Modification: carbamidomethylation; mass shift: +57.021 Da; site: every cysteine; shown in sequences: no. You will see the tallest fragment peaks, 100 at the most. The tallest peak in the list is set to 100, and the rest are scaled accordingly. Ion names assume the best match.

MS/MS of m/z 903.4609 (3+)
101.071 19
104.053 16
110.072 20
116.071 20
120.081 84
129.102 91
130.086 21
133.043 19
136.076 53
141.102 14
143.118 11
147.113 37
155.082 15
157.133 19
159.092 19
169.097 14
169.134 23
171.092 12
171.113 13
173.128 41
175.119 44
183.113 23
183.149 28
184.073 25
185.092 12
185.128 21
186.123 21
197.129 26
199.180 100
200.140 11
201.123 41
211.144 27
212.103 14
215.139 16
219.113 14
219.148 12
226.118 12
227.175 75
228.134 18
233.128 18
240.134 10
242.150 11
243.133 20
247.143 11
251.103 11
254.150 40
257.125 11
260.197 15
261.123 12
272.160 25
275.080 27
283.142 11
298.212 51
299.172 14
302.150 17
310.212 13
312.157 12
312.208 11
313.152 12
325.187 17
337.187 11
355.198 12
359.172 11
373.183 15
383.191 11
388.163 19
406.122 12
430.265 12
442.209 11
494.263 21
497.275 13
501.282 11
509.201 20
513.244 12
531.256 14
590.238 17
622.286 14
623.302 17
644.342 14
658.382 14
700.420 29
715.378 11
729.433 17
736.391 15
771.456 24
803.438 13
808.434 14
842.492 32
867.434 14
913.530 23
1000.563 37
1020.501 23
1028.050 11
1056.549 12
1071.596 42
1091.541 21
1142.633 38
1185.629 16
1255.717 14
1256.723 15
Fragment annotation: 147.113 -> y1; 260.197 -> y2; 494.263 -> y4; 623.302 -> y5; 312.157 -> y5^2; 736.391 -> y6; 867.434 -> y7; 227.175 -> b2; 298.212 -> b3; 129.102 -> y1-H2O; 130.086 -> y1-NH3; 430.265 -> y4-CH4SO; 803.438 -> y7-CH4SO; 199.180 -> a2; 101.071 -> imm(Q); 104.053 -> imm(M); 133.043 -> imm(C(cam))
Leading candidate: IIAMCNIAGKPVICATQMLESM[Oxidation]IK
Probability correct: 90%
Modified residues: oxidation on M22; Chemical formula: C115H202N30O34S5; Precursor error: +0.2 ppm; From protein: Pyruvate kinase (ace-8, Q7RVA8)

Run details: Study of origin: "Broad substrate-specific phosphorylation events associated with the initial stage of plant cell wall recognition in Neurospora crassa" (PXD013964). Organism(s): Neurospora crassa. The sample: strain: FGSC 2489; genotype: wild type; medium: Vogel's salts, pre-grown on 2% sucrose; treatment: glucomannodextrins; dose: 2 mM; time: 2 minute. Cleaved with trypsin. The experiment used Q Exactive as its mass spectrometer.